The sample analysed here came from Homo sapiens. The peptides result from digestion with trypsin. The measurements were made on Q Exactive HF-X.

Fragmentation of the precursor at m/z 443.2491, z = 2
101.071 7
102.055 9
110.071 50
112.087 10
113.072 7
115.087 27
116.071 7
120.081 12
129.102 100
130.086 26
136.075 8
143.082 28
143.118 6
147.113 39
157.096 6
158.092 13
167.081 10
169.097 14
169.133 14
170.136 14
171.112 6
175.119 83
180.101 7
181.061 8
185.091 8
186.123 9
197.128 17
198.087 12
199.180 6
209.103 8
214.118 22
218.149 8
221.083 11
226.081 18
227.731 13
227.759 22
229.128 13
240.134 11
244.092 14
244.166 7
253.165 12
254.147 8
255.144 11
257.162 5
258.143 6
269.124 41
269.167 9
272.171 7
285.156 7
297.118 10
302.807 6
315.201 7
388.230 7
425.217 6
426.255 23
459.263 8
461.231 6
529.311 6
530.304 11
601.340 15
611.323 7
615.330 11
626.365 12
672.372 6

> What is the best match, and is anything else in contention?
AAAAAAAAAAR, 99%

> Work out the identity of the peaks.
{"175.119": "y_1", "143.082": "b_2", "115.087": "a_2", "214.118": "b_3", "601.340": "y_7", "158.092": "y_1-NH3", "229.128": "y_2-NH3", "530.304": "y_6", "112.087": "immonium R-NH3", "186.123": "a_3", "459.263": "y_5", "285.156": "b_4", "388.230": "y_4", "672.372": "y_8", "257.162": "a_4"}

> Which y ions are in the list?
y1, y4, y5, y6, y7 and y8.

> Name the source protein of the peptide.
AT-rich interactive domain-containing protein 1B (ARID1B, Q8NFD5), residues 5 to 15 (other genes whose proteins hold it: 3).

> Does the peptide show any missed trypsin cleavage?
No.

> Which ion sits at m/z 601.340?
m/z 601.340 is y_7: the last 7 residues (AAAAAAR), charge 1+.